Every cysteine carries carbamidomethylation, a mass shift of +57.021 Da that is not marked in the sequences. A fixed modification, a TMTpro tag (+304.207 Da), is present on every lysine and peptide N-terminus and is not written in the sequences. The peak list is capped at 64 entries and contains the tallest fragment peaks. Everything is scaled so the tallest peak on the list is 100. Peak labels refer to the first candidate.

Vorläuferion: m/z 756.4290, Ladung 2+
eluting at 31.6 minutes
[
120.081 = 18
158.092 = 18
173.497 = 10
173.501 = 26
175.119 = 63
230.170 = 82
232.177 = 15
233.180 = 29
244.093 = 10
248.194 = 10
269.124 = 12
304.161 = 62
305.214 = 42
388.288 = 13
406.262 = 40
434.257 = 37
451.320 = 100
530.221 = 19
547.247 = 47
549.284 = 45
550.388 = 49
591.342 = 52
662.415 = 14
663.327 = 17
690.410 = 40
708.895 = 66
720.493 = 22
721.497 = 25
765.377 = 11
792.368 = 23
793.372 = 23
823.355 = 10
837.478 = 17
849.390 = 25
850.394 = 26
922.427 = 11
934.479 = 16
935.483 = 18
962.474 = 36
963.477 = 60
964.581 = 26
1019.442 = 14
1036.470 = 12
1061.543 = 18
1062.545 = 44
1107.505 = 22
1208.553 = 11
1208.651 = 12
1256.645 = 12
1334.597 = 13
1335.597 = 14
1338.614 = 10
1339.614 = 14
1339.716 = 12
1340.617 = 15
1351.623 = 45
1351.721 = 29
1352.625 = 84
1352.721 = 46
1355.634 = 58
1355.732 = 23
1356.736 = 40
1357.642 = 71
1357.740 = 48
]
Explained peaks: 451.320 y(1) +K, 550.388 y(2) +V, 720.493 y(4) +GL, 434.257 b(1) +E, 549.284 b(2) +D, 663.327 b(3) +N, 792.368 b(4) +E, 849.390 b(5) +G, 962.474 b(6) +L, 1061.543 b(7) +V, 406.262 a(1), 934.479 a(6), 305.214 cleaved tag, 793.372 b(4) isotope, 850.394 b(5) isotope, 935.483 a(6) isotope
Assignment: EDNEGLVK
Posterior probability: 99%
Other candidates: nothing close
Modified residues: only the fixed ones
Formula: C53[13C]14H112N12[15N]4O22
Calculated monoisotopic mass: 1510.8488 Da
Precursor mass error: -3.6 ppm
Share of listed intensity explained: 28%
From protein: C-Jun-amino-terminal kinase-interacting protein 4 (Spag9, A0A0G2K6E8)
Location: 296-303
Organism: Rattus norvegicus
Order not fixed by the main ion series: none

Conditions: The sample is from Rattus norvegicus. The digest was prepared with trypsin. Recorded with HCD fragmentation (instrument: Orbitrap Fusion).